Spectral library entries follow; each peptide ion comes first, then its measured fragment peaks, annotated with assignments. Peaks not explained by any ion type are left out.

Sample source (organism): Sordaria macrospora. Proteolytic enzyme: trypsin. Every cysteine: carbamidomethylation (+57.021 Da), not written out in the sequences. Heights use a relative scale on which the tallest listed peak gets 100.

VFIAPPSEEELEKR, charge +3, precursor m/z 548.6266
120.081[39%] [imm F]
141.102[10%] [internal-AP-CO]
157.133[3%] [internal-IA-CO]
169.097[7%] [internal-AP]
175.119[9%] [y(1)]
185.092[1%] [internal-PS]
185.128[3%] [internal-IA]
195.112[1%] [internal-PP]
219.149[48%] [a(2)]
233.165[7%] [internal-FI-CO]
247.143[36%] [b(2)]
261.159[5%] [internal-FI]
303.213[14%] [y(2)]
332.197[2%] [internal-FIA]
360.228[7%] [b(3)]
411.188[2%] [internal-PPSE]
432.256[2%] [y(3)]
510.255[2%] [y(8)^2]
540.230[2%] [internal-PPSEE]
545.342[4%] [y(4)]
558.779[20%] [y(9)^2]
607.306[100%] [y(10)^2]
642.824[8%] [y(11)^2]
669.273[2%] [internal-PPSEEE]
674.382[4%] [y(5)]
785.410[2%] [y(6)-H2O]
803.425[6%] [y(6)]
932.469[5%] [y(7)]
1019.502[17%] [y(8)]
1116.550[67%] [y(9)]
1195.594[6%] [y(10)-H2O]
1213.602[10%] [y(10)]
1284.647[2%] [y(11)]
Chance of being right: 99%

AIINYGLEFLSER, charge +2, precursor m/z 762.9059
120.081[3%] [imm F]
136.075[7%] [imm Y]
157.133[40%] [a(2)]
175.119[10%] [y(1)]
185.128[32%] [b(2)]
199.180[2%] [internal-II-CO]
200.139[3%] [internal-IN-CO]
227.175[1%] [internal-II]
228.134[20%] [internal-IN]
250.118[7%] [internal-NY-CO]
278.113[6%] [internal-NY]
298.212[9%] [b(3)]
304.161[3%] [y(2)]
335.134[3%] [internal-NYG]
374.167[1%] [y(3)-NH3]
391.194[16%] [y(3)]
395.229[2%] [b(4)-NH3]
412.255[5%] [b(4)]
504.279[8%] [y(4)]
575.314[4%] [b(5)]
651.344[24%] [y(5)]
780.387[31%] [y(6)]
893.472[16%] [y(7)]
932.480[3%] [y(8)-H2O]
950.492[100%] [y(8)]
1113.556[53%] [y(9)]
1210.571[8%] [y(10)-NH3]
1227.599[65%] [y(10)]
1340.675[21%] [y(11)]
Chance of being right: 99%